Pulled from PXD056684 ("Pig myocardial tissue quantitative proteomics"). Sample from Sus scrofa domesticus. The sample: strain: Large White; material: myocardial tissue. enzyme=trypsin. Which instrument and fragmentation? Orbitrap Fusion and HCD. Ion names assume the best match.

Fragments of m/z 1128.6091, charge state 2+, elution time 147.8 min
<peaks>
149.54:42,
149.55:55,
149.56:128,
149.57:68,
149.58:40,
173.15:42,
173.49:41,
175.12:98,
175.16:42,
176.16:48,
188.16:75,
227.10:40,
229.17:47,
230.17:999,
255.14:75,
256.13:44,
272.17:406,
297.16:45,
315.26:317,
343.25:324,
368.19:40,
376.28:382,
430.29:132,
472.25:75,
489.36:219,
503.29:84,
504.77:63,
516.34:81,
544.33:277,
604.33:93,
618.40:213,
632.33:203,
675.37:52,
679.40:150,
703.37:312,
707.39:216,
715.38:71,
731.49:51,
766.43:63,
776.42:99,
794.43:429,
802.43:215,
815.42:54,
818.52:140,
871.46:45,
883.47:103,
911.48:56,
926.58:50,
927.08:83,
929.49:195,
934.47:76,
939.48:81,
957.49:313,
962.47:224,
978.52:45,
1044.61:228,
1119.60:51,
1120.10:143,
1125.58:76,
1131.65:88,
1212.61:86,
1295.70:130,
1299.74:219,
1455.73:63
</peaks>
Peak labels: 376.28 (y1); 489.36 (y2); 618.40 (y3); 731.49 (y4); 818.52 (y5); 1044.61 (y7); 1131.65 (y8); 1299.74 (y10); 343.25 (b1); 430.29 (b2); 544.33 (b3); 707.39 (b4); 794.43 (b5); 957.49 (b6); 1125.58 (b8); 1212.61 (b9); 776.42 (b5-H2O); 939.48 (b6-H2O); 315.26 (a1); 516.34 (a3); 679.40 (a4); 766.43 (a5); 929.49 (a6); 1119.60 (parent-H2O(2+)); 1120.10 (parent-NH3(2+)); 227.10 (int. PE); 256.13 (int. PAS); 230.17 (tag ion)
Best candidate: (tmt)-ISNYSYPASPESIELK(tmt) [0.99]
PTMs: a TMT 6/10/11-plex tag on the N-terminus and a TMT 6/10/11-plex tag on K16
Measured neutral mass: 2255.204 Da
Stretches of unproven order: P7-A8, P10-E11